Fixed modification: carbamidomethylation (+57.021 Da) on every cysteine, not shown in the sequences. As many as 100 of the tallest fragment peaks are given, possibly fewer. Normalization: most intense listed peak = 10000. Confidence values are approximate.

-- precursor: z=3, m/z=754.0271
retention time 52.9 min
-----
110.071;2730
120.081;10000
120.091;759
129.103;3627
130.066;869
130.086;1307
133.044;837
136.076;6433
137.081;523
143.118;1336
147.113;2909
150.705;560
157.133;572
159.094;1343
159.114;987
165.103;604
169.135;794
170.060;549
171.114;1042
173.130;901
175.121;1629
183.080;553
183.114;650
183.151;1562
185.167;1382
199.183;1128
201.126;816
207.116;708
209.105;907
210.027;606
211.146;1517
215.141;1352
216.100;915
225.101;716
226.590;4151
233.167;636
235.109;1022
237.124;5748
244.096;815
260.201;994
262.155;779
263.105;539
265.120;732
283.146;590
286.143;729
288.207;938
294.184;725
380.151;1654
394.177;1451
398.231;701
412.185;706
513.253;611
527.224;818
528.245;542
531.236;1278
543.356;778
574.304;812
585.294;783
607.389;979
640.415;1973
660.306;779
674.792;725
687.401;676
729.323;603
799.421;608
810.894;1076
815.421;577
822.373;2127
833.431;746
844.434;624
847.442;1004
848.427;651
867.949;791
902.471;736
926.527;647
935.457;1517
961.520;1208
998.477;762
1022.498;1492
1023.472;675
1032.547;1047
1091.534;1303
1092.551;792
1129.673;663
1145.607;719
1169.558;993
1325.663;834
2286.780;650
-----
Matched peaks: imm H (110.07) | imm F (120.08) | y1-H2O (129.10) | y1-NH3 (130.09) | imm C(cam) (133.04) | imm Y (136.08) | imm Y isotope (137.08) | y1 (147.11) | internal ASG (216.10) | a2 (237.12) | b2 (265.12) | b3 (380.15) | y3 (394.18) | internal DFIH (513.25) | b4 (527.22) | y4 (531.24) | y14++ (810.89) | y6 (822.37) | y7 (935.46) | y17++ (998.48) | y8 (1022.50) | b10 (1091.53) | y9 (1169.56) | y11 (1325.66)
Proposed sequence: TYDFIHASGVFSLYQHSCK
How sure: 99%
Modified residues: only the fixed ones; Backbone bonds with an ion: 12 of 18; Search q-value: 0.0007; Protein match: Probable methyltransferase PMT14 (At4g18030, Q94EJ6); Organism: Arabidopsis thaliana; Residues whose order the peaks leave open: T1-Y2, H6-S8, G9-V10, Y14-Q15, S17-C18

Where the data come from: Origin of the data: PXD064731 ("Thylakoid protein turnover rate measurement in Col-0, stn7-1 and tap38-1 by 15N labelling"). The sample material stems from Arabidopsis thaliana. Conditions of this sample: strain: Col-0; genotype: wild type; treatment: 15N metabolic labelling. The digesting enzyme was trypsin. Spectra from Orbitrap Exploris 240, fragmentation method HCD.